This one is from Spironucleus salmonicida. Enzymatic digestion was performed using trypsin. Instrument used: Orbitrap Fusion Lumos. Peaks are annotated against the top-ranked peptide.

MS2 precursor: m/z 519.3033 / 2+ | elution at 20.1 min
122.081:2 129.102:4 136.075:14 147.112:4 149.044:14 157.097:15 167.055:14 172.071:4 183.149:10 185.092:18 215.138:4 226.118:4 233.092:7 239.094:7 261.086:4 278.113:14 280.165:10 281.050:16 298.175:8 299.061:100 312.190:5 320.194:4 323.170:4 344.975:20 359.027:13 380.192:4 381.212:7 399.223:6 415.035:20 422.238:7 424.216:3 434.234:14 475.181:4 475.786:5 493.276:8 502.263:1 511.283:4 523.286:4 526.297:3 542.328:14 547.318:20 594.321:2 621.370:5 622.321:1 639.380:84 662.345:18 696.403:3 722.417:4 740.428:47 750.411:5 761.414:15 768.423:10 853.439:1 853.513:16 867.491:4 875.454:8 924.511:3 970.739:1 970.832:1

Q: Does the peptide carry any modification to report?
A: The answer is no.

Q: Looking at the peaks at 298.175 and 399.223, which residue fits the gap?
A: Here the gap is 101.048, a match for threonine (T) with its residue mass of 101.048.

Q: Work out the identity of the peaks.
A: 147.112: y1 +K, 542.328: y5, 639.380: y6 +P, 320.194: y6++, 740.428: y7 +T, 853.513: y8 +I, 475.786: y9++ +P, 185.092: b2 +SP, 298.175: b3 +I, 399.223: b4 +T, 129.102: y1-H2O, 722.417: y7-H2O, 280.165: b3-H2O, 381.212: b4-H2O, 157.097: a2, 312.190: int. PIT, 323.170: int. PPQ, 422.238: int. PPQV, 424.216: int. TPPQ, 493.276: int. PPQVA

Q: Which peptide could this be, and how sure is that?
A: SPITPPQVAK
Assignment confidence: 0.99
Looks chimeric with: YNVDIGTTR/2 at m/z 519.76, with 278.113: b2, 434.234: y4, 547.318: y5, 662.345: y6, 761.414: y7, 875.454: y8